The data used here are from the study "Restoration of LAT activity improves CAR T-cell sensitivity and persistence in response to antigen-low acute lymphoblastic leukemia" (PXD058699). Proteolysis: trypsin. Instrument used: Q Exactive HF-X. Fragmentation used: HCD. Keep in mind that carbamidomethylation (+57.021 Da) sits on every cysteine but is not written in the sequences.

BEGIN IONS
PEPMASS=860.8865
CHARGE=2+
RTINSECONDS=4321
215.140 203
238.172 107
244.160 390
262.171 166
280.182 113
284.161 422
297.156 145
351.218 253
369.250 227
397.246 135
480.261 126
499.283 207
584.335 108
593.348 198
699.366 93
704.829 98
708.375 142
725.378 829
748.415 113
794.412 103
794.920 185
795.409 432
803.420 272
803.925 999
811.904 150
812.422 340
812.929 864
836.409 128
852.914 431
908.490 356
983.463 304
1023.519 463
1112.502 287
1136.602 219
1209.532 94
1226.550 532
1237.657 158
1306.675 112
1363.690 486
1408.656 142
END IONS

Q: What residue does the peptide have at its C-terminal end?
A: Lysine [K].

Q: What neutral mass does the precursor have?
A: In daltons, 1719.758, from (m/z − 1.00728) × 2.

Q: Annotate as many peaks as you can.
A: 238.17 (y2+), 499.28 (y5+), 725.38 (y7+), 983.46 (y9+), 1112.50 (y10+), 1226.55 (y11+), 215.14 (b2+), 836.41 (y8-H2O+), 1209.53 (y11-NH3+), 1408.66 (y13-H3PO4+), 704.83 (y13-H3PO4++), 284.16 (b3-H3PO4+), 397.25 (b4-H3PO4+), 811.90 (p-H3PO4++)

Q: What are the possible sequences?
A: TLS[Phospho]INEEEPEGGFSK[Label:2H(4)]
How sure: high, 99%

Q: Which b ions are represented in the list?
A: b2.

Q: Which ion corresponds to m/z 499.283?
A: mz=499.283; ion=y5+; description=the last 5 residues (GGFSK), charge 1+

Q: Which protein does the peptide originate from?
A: Liprin-beta-2 (PPFIBP2, Q8ND30), residues 327 to 341.